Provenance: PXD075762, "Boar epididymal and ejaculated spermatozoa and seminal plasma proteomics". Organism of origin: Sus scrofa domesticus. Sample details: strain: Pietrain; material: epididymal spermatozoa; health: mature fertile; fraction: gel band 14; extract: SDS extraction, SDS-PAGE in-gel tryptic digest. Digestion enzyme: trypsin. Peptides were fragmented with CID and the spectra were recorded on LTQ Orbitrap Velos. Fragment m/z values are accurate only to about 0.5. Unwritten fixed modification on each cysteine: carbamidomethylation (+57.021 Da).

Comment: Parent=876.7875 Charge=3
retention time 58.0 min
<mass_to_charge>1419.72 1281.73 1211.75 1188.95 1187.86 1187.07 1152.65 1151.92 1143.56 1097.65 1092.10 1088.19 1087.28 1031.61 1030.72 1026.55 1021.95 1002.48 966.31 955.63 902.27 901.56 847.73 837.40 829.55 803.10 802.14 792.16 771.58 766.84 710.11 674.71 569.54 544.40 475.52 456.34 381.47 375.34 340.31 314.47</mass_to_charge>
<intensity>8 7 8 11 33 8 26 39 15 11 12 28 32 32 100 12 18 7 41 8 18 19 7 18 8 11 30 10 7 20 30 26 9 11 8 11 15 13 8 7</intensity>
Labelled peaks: 544.40 -> y5, 771.58 -> y7 +QV, 674.71 -> y12 2+, 710.11 -> y13 2+ +A, 766.84 -> y14 2+ +L, 802.14 -> y15 2+ +A, 837.40 -> y16 2+ +A, 901.56 -> y17 2+ +Q, 966.31 -> y18 2+ +E, 1030.72 -> y19 2+ +E, 1087.28 -> y20 2+ +L, 1151.92 -> y21 2+ +E, 1187.07 -> y22 2+ +A, 792.16 -> y22 3+, 456.34 -> b5, 569.54 -> b6 +L, 955.63 -> b9 +EEQ, 1026.55 -> b10 +A, 1097.65 -> b11 +A, 1281.73 -> b13 +LA
Candidate peptides:
* AALAELEEQAALANNANYQVSGPKR (99%)
Elemental formula: C112H182N34O39; Calculated monoisotopic mass: 2627.3303 Da; Bonds covered: 13 of 24; Protein: A-kinase anchoring protein 4 (AKAP4, A0A286ZWH7); Residues: 726-750; Protein's organism: Sus scrofa; Precursor neutral mass: 2627.341 Da; Order not shown by the fragments: A1-L3, N14-Y18, Q19-V20, S21-R25